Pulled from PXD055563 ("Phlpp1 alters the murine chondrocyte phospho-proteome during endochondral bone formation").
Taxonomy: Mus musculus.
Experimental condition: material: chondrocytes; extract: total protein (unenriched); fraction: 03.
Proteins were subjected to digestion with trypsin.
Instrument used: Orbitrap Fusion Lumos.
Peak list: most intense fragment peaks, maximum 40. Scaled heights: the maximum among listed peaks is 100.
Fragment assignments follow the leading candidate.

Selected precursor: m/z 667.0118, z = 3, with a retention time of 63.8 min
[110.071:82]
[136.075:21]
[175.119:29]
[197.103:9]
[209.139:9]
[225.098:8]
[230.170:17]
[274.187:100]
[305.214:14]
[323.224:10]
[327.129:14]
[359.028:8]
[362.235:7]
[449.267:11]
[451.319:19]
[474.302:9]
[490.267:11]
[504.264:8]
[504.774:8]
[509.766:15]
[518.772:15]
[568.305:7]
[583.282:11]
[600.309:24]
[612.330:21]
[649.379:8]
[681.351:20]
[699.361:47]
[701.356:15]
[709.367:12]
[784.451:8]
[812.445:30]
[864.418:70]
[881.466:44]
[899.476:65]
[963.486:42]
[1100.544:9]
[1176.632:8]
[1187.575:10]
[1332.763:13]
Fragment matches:
mz,ion
175.119,y1
274.187,y2
600.309,y5
701.356,y6
864.418,y7
963.486,y8
1100.544,y9
1187.575,y10
362.235,b1
449.267,b2
612.330,b3
699.361,b4
812.445,b5
899.476,b6
518.772,b7++
568.305,b8++
583.282,y5-NH3
681.351,b4-H2O
881.466,b6-H2O
509.766,b7-H2O++
784.451,a5
197.103,internal-SH-CO
225.098,internal-SH
327.129,internal-PND
110.071,Imm-H
136.075,Imm-Y
305.214,whole tag
Best match: (+304.21)-GSYSLSHVYTPNDVR, probability 0.99
PTMs: a TMTpro tag on the N-terminus | Formula: C82[13C]7H136N22[15N]2O28 | Error: +0.2 ppm | Share of listed intensity explained: 84% | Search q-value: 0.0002 | Taxon: Mus musculus | Measured neutral mass: 1998.014 Da